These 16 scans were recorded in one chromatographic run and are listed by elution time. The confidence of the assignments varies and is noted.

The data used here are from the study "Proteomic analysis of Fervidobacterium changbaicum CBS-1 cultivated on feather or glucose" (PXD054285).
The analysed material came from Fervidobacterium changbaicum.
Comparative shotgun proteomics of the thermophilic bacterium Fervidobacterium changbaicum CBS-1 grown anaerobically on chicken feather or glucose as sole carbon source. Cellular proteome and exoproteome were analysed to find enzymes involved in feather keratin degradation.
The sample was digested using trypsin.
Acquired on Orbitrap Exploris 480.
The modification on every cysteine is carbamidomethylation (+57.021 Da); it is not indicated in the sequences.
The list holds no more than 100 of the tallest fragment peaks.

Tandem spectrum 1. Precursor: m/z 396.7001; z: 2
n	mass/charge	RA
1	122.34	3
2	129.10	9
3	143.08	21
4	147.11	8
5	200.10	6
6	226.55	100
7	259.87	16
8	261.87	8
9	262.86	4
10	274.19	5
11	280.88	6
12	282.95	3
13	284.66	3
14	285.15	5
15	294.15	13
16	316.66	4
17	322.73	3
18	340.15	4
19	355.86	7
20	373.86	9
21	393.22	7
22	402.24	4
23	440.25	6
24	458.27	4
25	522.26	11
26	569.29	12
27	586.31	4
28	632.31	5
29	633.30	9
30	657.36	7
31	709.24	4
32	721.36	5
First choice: AAQEVM[Oxidation]K [confident]
What each peak is:
b2: 143.08
y2: 294.15
y4: 522.26
y5-NH3: 633.30
y1-H2O: 129.10
y1: 147.11
y3: 393.22
y6-CH4SO: 657.36
y5-H2O: 632.31
y6: 721.36
y5-H2O²⁺: 316.66
y4-CH4SO: 458.27

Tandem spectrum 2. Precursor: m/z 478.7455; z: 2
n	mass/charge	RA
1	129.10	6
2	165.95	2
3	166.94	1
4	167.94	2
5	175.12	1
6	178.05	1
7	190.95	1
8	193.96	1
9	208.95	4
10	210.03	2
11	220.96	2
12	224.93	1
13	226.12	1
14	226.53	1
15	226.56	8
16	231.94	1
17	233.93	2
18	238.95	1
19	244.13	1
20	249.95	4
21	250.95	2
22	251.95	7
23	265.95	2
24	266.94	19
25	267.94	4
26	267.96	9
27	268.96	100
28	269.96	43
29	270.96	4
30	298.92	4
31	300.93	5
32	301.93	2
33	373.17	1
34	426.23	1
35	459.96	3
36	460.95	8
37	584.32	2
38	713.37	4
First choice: DKEYVFR [probable]
What each peak is:
y5: 713.37
y4: 584.32
b3: 373.17
b2-H2O: 226.12
b2: 244.13
y1: 175.12

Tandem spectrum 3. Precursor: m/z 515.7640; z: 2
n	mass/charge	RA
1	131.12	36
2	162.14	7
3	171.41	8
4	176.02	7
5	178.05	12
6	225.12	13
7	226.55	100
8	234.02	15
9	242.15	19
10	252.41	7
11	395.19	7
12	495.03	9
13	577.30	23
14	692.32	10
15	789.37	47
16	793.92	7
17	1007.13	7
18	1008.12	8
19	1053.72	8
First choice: LQPDFGPEK [probable]
What each peak is:
y7: 789.37
y5: 577.30
b2: 242.15
b2-NH3: 225.12
y6: 692.32
y7²⁺: 395.19

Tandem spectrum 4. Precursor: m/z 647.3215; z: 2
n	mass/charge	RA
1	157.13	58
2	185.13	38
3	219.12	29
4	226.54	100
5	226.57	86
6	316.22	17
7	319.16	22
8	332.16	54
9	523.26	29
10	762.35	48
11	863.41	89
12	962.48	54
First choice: AIM[Oxidation]VTDTGGLGDK [probable]
What each peak is:
y9: 863.41
a2: 157.13
y10: 962.48
b3: 332.16
y8: 762.35
b2: 185.13
y3: 319.16

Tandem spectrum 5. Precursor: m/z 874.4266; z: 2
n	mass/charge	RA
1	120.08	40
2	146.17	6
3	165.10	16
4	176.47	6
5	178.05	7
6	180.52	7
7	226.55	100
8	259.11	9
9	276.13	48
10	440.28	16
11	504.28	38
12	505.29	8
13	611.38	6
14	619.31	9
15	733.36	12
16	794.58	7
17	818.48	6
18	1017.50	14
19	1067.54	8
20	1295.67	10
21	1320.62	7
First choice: FQLNNNGNLNDPM[Oxidation]IK [probable]
What each peak is:
b2: 276.13
immonium F: 120.08
y4: 504.28
y4-CH4SO: 440.28
y9: 1017.50
y6: 733.36
y5: 619.31
b2-NH3: 259.11
y10-CH4SO: 1067.54

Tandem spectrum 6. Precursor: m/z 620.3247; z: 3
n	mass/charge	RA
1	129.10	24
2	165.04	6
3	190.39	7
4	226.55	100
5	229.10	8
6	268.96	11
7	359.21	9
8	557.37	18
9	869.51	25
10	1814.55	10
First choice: MKVPMVGCSPTNPLVTK [possible]
What each peak is:
y8: 869.51
y1-H2O: 129.10
y5: 557.37
b3: 359.21

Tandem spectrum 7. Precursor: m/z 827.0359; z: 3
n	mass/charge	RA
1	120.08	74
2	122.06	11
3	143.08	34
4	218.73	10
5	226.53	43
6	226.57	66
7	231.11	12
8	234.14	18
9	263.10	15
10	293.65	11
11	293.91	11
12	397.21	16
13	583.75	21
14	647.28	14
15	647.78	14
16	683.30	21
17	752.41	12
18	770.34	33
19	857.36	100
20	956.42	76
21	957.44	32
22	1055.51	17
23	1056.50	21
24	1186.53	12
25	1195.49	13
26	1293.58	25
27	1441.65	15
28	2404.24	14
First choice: AAFDYAM[Oxidation]DHGVVMVVSSGNDYSK [probable]
What each peak is:
y8: 857.36
y9: 956.42
immonium F: 120.08
b2: 143.08
y7: 770.34
b12: 1293.58
y6: 683.30
y2: 234.14
y10: 1055.51
y3: 397.21
FD internal: 263.10
b12²⁺ isotope: 647.78
b12²⁺: 647.28
VM internal: 231.11
y11: 1186.53

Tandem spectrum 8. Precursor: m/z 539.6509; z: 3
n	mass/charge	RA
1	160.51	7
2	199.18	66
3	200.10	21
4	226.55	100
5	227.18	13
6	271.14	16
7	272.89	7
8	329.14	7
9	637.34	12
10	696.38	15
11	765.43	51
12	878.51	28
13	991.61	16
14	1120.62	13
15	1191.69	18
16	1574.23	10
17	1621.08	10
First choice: IIAQAELIGLYERK [probable]
What each peak is:
a2: 199.18
y6: 765.43
y7: 878.51
AQ internal: 200.10
y10: 1191.69
y8: 991.61
AQA internal: 271.14
b2: 227.18
y9: 1120.62

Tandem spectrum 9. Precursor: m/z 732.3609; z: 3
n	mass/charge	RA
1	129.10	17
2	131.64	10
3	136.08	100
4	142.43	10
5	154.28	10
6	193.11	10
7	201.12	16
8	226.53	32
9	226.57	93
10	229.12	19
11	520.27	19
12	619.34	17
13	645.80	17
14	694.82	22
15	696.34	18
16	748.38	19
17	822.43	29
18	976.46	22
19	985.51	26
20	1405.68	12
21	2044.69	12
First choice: VEVKDSFGNYAYSTTWSLK [possible]
What each peak is:
immonium Y: 136.08
y7: 822.43
y8: 985.51
b9: 976.46
b2: 229.12
y1-H2O: 129.10
a2: 201.12

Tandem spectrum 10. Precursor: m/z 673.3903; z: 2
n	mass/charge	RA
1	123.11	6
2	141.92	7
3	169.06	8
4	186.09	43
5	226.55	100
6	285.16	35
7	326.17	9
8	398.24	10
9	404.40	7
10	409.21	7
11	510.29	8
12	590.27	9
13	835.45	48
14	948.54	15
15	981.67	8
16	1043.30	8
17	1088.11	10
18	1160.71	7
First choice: ANVLLPLDTYVK [probable]
What each peak is:
y7: 835.45
b2: 186.09
b3: 285.16
y8: 948.54
b4: 398.24
PLD internal: 326.17
y4: 510.29
b2-NH3: 169.06
y10: 1160.71

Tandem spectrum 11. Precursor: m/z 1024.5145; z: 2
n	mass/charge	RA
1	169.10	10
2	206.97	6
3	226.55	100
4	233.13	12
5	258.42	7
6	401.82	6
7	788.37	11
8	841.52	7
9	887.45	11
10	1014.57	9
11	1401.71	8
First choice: VSAPYEGTGSLVVYVTDYK [possible]
What each peak is:
y7: 887.45
y6: 788.37
b2-H2O: 169.10
y13: 1401.71

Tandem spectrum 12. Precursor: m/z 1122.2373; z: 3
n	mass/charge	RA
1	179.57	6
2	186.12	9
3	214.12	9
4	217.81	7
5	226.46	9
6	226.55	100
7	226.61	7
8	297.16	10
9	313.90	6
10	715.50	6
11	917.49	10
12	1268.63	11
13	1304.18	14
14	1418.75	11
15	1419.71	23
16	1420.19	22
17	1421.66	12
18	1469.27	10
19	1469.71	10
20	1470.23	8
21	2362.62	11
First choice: NVTLVCAAGNENRPSLSYPAAYVETIAVGATR [possible]
What each peak is:
y27²⁺: 1419.71
y25²⁺: 1304.18
y14: 1418.75
y24²⁺: 1268.63
b3-H2O: 297.16
y9: 917.49
b2: 214.12
a2: 186.12

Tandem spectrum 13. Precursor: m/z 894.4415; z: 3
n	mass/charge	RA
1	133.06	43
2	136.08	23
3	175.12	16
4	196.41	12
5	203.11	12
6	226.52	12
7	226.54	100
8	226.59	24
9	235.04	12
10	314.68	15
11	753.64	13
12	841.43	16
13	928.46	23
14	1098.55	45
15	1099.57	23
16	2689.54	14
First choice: KATVFTDVEQDYSVGLSNYFIER [possible]
What each peak is:
y9: 1098.55
y7: 928.46
immonium Y: 136.08
y1: 175.12
y6: 841.43

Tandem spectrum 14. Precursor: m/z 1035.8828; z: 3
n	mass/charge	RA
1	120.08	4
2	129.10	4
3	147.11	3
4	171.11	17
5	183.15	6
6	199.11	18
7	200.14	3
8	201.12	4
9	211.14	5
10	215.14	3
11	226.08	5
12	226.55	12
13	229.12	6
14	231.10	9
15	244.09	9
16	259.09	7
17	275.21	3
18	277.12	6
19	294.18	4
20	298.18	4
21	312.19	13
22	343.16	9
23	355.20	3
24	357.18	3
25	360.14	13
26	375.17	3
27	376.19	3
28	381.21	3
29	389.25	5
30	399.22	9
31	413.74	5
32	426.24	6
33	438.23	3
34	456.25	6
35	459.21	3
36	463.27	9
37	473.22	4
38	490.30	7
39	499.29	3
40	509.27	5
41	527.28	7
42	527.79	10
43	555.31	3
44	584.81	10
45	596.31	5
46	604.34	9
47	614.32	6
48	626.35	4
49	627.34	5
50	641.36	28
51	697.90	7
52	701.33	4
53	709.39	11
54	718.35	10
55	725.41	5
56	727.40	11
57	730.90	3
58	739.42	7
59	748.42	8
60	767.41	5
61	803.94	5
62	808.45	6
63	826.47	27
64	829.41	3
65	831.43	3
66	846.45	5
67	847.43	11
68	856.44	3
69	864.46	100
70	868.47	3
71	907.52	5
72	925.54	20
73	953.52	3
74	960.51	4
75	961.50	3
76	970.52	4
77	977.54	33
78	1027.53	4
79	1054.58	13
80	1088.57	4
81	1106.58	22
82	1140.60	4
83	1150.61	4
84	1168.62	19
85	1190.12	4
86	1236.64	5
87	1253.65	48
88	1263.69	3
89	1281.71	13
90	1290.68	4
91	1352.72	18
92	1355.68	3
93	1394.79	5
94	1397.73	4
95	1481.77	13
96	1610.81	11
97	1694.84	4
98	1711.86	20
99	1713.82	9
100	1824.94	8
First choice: PTLSGASIVVENLLTEEVFELPYNTNKK [possible]; alternatively TPLSGASIVVENLLTEEVFELPYNTNKK [unlikely]
Two adjacent residues could be the other way round.
What each peak is for the first candidate:
y7: 864.46
y10: 1253.65
y8: 977.54
b9: 826.47
y9: 1106.58
y14: 1711.86
b10: 925.54
b12: 1168.62
b2: 199.11
y11: 1352.72
a2: 171.11
b13: 1281.71
b3: 312.19
b11: 1054.58
y12: 1481.77
TEE internal: 360.14
y13: 1610.81
b8: 727.40
b8-H2O: 709.39
y7-NH3: 847.43
PYNTNK internal: 718.35
TE internal: 231.10
EN internal: 244.09
VEN internal: 343.16
b4: 399.22
y5: 604.34
y15: 1824.94
y4: 490.30
b6: 527.28
EE internal: 259.09
FE internal: 277.12
LP-CO internal: 183.15
b9-H2O: 808.45
b5: 456.25
VE internal: 229.12
b7: 614.32
b7-H2O: 596.31
y10-NH3: 1236.64
y6: 767.41
b14: 1394.79
b6-H2O: 509.27
y7-H2O: 846.45
b10-H2O: 907.52
EN-H2O internal: 226.08
y3: 389.25
LP internal: 211.14
b3-H2O: 294.18
y9-H2O: 1088.57
y25²⁺: 1397.73
LS internal: 201.12
immonium F: 120.08
b12-H2O: 1150.61
y8-NH3: 960.51
y1-H2O: 129.10
y20²⁺: 1190.12
y14-NH3: 1694.84
b13-H2O: 1263.69
TEEV internal: 459.21
PYN internal: 375.17
b5-H2O: 438.23
EVF internal: 376.19
y1: 147.11
ENL internal: 357.18
y14²⁺: 856.44
TL internal: 215.14
a6: 499.29
y2: 275.21

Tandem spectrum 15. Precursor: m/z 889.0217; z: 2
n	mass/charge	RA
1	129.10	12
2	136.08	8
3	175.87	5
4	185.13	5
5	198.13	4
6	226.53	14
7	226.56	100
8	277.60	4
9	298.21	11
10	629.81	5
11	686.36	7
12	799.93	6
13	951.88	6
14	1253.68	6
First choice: LALLLSDYSILIVDTK [possible]
What each peak is:
y1-H2O: 129.10
b3: 298.21
immonium Y: 136.08
y11: 1253.68
b2: 185.13

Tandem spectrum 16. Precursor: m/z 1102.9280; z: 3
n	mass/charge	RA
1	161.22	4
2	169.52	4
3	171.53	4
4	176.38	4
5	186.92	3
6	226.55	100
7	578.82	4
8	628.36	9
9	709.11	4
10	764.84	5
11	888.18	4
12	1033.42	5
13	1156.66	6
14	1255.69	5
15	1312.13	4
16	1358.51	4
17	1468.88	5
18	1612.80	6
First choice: ILTISKEEIEVVIINPVTGLLASYDDYNGK [possible]
What each peak is:
b11²⁺: 628.36
y15: 1612.80
b10: 1156.66
b11: 1255.69
b10²⁺: 578.82